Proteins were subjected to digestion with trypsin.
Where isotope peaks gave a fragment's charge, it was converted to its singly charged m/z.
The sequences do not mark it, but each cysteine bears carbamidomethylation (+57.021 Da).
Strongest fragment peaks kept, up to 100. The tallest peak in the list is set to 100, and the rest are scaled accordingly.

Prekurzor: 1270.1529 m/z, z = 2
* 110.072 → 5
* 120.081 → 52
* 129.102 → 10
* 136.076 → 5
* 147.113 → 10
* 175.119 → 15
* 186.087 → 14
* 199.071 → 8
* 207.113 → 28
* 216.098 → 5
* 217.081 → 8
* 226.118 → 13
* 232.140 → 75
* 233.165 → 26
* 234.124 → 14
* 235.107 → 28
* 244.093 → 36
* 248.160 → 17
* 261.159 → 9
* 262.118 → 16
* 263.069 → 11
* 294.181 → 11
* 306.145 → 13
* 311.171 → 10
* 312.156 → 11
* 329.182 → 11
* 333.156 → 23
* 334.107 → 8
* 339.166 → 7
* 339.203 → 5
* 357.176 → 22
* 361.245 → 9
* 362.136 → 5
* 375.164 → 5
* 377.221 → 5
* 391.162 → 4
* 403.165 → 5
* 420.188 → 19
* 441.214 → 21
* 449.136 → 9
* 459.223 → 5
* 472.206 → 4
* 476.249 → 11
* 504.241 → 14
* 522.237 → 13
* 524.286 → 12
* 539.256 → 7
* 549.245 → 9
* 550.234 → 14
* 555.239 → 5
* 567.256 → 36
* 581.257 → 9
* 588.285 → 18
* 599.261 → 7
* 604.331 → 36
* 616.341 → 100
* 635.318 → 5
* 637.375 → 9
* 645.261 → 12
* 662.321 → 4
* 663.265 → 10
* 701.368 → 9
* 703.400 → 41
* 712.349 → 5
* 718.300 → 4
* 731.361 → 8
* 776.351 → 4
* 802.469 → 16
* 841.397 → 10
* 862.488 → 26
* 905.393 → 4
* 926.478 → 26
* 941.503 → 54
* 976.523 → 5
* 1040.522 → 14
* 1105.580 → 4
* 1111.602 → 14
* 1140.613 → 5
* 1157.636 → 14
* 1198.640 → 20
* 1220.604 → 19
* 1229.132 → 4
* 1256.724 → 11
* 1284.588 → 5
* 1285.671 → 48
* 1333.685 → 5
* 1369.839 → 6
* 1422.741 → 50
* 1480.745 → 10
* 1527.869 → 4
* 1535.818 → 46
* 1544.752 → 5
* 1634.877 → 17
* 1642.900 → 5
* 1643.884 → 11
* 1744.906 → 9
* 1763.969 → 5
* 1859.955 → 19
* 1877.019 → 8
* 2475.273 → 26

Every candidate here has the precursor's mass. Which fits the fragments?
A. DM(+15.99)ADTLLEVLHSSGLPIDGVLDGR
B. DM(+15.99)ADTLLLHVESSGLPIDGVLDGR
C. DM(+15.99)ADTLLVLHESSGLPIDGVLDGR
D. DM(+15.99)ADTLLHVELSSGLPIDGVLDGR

The answer is DM(+15.99)ADTLLEVLHSSGLPIDGVLDGR, option A.

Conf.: 90%
Fragment matches:
616.341,y6
232.140,y2
941.503,y9
1422.741,y14
1285.671,y13
1535.818,y15
1198.640,y12
1634.877,y16
175.119,y1
1040.522,b20++
1111.602,y11
645.261,b6-H2O
263.069,b2
663.265,b6
841.397,b8-CH4SO
1744.906,b17-CH4SO
449.136,b4
731.361,y7
334.107,b3
199.071,b2-CH4SO
1877.019,y18
712.349,b7-CH4SO
110.072,imm H
776.351,b7
662.321,b12-H2O++
905.393,b8